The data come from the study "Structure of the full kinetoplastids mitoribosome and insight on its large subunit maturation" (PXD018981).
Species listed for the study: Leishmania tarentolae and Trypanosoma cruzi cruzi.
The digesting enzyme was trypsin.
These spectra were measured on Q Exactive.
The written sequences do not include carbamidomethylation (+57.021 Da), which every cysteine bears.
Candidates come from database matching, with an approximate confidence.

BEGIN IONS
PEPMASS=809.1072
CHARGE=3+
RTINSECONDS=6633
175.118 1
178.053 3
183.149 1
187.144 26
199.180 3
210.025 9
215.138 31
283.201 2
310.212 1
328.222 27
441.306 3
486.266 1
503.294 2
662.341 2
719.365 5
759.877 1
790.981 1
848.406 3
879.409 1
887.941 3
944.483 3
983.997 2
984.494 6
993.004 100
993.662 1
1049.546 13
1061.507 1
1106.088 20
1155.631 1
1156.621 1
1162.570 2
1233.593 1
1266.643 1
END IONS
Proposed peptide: TILIPLQQREATGGVESELQSR
Probability: 0.99
Lower-ranked matches: none close
Precursor mass error: +1.0 ppm
Matched intensity: 90%
Neutral mass: 2424.300 Da
Explained peaks: 175.118 = y1 | 187.144 = a2 | 215.138 = b2 | 310.212 = b3-H2O | 328.222 = b3 | 441.306 = b4 | 486.266 = y4-NH3 | 503.294 = y4 | 719.365 = y6 | 759.877 = y14++ | 848.406 = y7 | 887.941 = y16++ | 944.483 = y17++ | 983.997 = y18-H2O++ | 984.494 = y18-NH3++ | 993.004 = y18++ | 1049.546 = y19++ | 1061.507 = y10 | 1106.088 = y20++ | 1162.570 = y11 | 1233.593 = y12